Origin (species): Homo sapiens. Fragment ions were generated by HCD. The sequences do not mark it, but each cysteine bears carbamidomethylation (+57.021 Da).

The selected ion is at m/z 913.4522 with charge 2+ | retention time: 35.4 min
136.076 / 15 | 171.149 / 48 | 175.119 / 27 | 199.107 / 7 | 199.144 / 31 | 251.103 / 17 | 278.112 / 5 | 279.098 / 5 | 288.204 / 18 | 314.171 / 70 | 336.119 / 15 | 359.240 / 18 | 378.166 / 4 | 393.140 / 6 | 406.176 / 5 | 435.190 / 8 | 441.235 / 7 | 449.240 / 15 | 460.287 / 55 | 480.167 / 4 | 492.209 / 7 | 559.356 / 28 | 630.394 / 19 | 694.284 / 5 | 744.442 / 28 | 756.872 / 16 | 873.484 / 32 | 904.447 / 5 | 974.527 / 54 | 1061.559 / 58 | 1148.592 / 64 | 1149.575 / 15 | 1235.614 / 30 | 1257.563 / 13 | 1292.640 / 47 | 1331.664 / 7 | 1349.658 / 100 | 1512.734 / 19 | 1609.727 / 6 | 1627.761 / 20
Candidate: VVDYGGSSSTENAVTAIR (99%)
Chemical formula: C76H124N22O30; Monoisotopic mass: 1824.8854 Da; Explained intensity: 91%; Backbone bonds with an ion: 16 of 17; Source protein: C5a anaphylatoxin chemotactic receptor 2 (C5AR2, Q9P296); Precursor neutral mass: 1824.890 Da
Annotation:
136.076,immonium Y
171.149,a2
175.119,y1
199.144,b2
251.103,internal DY-28
278.112,internal YGG
279.098,internal DY
288.204,y2
314.171,b3
336.119,internal DYG
359.240,y3
378.166,internal VDY
393.140,internal DYGG
435.190,internal VDYG
460.287,y4
559.356,y5
630.394,y6
744.442,y7
756.872,y15^2
873.484,y8
904.447,precursor-18^2
974.527,y9
1061.559,y10
1148.592,y11
1235.614,y12
1292.640,y13
1331.664,y14-18
1349.658,y14
1512.734,y15
1627.761,y16